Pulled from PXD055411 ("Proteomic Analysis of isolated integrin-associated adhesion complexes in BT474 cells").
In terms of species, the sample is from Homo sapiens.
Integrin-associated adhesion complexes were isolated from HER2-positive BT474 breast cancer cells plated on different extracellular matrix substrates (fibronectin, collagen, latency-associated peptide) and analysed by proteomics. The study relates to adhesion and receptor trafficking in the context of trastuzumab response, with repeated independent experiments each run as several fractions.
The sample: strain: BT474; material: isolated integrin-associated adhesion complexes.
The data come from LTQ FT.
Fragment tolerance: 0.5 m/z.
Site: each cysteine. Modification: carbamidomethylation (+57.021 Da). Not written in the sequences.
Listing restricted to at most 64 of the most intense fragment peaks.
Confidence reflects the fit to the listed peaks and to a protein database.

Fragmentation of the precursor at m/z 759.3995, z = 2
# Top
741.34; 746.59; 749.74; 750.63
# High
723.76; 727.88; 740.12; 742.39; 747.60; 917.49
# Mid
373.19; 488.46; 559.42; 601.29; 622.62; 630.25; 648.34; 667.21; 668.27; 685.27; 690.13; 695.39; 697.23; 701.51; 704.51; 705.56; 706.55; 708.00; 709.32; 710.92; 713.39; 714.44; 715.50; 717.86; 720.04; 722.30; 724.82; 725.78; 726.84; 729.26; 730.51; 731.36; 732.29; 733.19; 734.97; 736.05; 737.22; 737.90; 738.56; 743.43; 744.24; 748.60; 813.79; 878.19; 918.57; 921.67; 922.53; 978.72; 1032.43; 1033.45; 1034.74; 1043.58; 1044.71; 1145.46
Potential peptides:
#1 VCLP[Oxidation]DSSIK[Oxidation]LPP[Oxidation]K[Oxidation], 45%
#2 VCLP[Oxidation]DSSIK[Oxidation]LP[Oxidation]PK[Oxidation], 45%
Protein's organism: Homo sapiens
Identified fragments (best match):
630.25  y5
917.49  y8 +SSI
601.29  b5
373.19  y3 or b3
1032.43  y9 or b9
750.63  precursor-H2O++
918.57  y8 M+1